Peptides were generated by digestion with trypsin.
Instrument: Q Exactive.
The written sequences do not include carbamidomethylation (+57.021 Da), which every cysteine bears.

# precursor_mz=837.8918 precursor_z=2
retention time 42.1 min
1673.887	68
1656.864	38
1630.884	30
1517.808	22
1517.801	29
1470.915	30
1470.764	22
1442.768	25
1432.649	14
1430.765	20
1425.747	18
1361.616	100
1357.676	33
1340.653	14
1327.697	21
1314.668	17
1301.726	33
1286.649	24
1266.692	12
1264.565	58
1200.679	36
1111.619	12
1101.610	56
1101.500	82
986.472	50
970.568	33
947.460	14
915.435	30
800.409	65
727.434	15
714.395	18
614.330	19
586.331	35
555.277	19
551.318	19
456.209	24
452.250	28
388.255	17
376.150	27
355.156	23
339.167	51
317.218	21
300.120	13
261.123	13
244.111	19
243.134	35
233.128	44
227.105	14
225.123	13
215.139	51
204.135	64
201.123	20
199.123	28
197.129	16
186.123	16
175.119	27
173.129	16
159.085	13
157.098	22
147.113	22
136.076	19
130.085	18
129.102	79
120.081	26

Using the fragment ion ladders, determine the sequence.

Given a precursor m/z of 837.8918 and a charge of 2+, the neutral mass equals 1673.769 Da.

y ions, from the C-terminus, starting at water plus a proton (19.018):
y1 175.119: +156.101 = R
y 614.330: +439.211 = an unread stretch
y 800.409: +186.079 = W
y 915.435: +115.026 = D
y 986.472: +71.037 = A
y 1101.500: +115.028 = D
y 1264.565: +163.065 = Y
y 1361.616: +97.051 = P
y 1432.649: +71.033 = A
What remains between the final y ion and the whole peptide (MH+)? 242.13 = maybe E + L/I, or K + N; order not shown

That gives [242.13 Da]APYDADW[439.211 Da]R; these steps do not settle the rest.

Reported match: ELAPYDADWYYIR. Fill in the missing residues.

242.13 = EL (calculated 242.127)
439.211 = YYI (calculated 439.211)
Its calculated mass is 1673.773 Da, and the precursor gives 1673.769.

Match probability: 99%
Fragment assignments: 136.08 (imm(Y)), 175.12 (y1), 215.14 (a2), 225.12 (b2-H2O), 243.13 (b2), 376.15 (internal-PYD), 614.33 (y4), 800.41 (y5), 915.44 (y6), 986.47 (y7), 1101.50 (y8), 1264.57 (y9), 1361.62 (y10), 1432.65 (y11)